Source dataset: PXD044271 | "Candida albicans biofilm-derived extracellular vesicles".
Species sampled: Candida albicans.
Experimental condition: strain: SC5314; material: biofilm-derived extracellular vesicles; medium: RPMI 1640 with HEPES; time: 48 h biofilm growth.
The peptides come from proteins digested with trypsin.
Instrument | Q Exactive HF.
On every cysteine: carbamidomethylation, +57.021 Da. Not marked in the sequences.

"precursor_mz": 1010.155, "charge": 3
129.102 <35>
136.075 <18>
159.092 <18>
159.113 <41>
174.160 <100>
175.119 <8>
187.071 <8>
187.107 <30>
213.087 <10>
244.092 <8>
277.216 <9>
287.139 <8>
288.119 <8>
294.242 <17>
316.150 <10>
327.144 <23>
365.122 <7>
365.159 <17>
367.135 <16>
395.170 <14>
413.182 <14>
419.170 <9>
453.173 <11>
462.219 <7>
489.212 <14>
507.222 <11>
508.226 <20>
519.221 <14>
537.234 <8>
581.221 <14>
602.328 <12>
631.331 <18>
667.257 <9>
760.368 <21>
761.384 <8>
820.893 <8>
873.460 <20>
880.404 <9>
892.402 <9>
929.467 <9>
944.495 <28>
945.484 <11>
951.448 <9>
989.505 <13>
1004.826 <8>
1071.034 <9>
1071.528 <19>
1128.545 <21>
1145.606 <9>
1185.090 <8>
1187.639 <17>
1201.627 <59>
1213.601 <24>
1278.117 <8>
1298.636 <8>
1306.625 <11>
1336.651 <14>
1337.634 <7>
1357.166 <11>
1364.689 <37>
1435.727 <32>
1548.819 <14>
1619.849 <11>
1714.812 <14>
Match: SVETGEGIDYATGEALAYGSLALEGYHVR
Certainty: 0.99
Molecular formula: C133H202N34O47 | Monoisotopic mass: 3027.4462 Da | Explained intensity: 48% | Backbone bonds with an ion: 19 of 28 | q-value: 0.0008 | Precursor neutral mass: 3027.443 Da | Residues whose order the peaks leave open: S1-V2, A11-E14, G19-L21, G25-V28
Ion assignments: {"1201.627": "y11", "159.113": "a2", "1364.689": "y12", "1435.727": "y13", "187.107": "b2", "944.495": "y8", "1213.601": "y23^2", "1128.545": "y21^2", "760.368": "y6", "873.460": "y7", "1071.528": "y20^2 iso1", "631.331": "y5", "136.075": "Y immonium", "1548.819": "y14", "989.505": "y19^2", "1357.166": "y26^2", "1306.625": "y25^2", "945.484": "y18-NH3^2", "1619.849": "y15", "316.150": "b3", "1071.034": "y20^2", "288.119": "internal-ETG", "1278.117": "y24^2", "175.119": "y1", "187.071": "internal-GE", "1185.090": "y22^2", "244.092": "internal-GEG"}